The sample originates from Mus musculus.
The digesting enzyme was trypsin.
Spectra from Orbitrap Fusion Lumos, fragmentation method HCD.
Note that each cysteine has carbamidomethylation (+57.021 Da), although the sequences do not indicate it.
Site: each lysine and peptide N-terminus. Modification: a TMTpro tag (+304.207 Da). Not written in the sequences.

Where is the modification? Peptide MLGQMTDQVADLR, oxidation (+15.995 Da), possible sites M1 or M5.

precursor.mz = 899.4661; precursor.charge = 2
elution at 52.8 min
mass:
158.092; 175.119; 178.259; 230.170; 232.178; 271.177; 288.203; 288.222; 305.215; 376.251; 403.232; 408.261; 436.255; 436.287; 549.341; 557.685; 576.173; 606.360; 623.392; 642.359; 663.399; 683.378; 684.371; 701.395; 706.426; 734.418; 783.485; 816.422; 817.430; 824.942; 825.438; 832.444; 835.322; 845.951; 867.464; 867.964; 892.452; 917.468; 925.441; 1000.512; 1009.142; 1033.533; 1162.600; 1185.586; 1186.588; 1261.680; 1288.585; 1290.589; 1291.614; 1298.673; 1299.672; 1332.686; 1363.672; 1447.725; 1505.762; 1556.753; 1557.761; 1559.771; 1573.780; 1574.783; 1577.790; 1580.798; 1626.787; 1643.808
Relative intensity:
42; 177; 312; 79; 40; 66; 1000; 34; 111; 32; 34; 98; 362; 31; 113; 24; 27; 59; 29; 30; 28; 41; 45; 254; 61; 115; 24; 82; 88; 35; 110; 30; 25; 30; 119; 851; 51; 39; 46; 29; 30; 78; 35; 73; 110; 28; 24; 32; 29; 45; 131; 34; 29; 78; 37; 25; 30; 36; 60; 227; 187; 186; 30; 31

M5 carries the modification: MLGQM(+15.99)TDQVADLR. Supporting ion data: b_1 at 436.255, b_2 at 549.341 and b_4 at 734.418. Fit: M5, not M1.

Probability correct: 99%
Peak labels:
| m/z | ion |
|---|---|
| 158.092 | y_1-NH3 |
| 175.119 | y_1 |
| 271.177 | y_2-NH3 |
| 288.203 | y_2 |
| 305.215 | cleaved tag |
| 403.232 | y_3 |
| 408.261 | a_1 |
| 436.255 | b_1 |
| 549.341 | b_2 |
| 606.360 | b_3 |
| 683.378 | y_6-H2O |
| 684.371 | y_6-NH3 |
| 701.395 | y_6 |
| 706.426 | a_4 |
| 734.418 | b_4 |
| 816.422 | y_7 |
| 867.464 | prec-CH4SO 2+ |
| 917.468 | y_8 |
| 1000.512 | y_9-CH4SO |
| 1033.533 | b_7-CH4SO |
| 1185.586 | y_11-CH4SO |
| 1298.673 | y_12-CH4SO |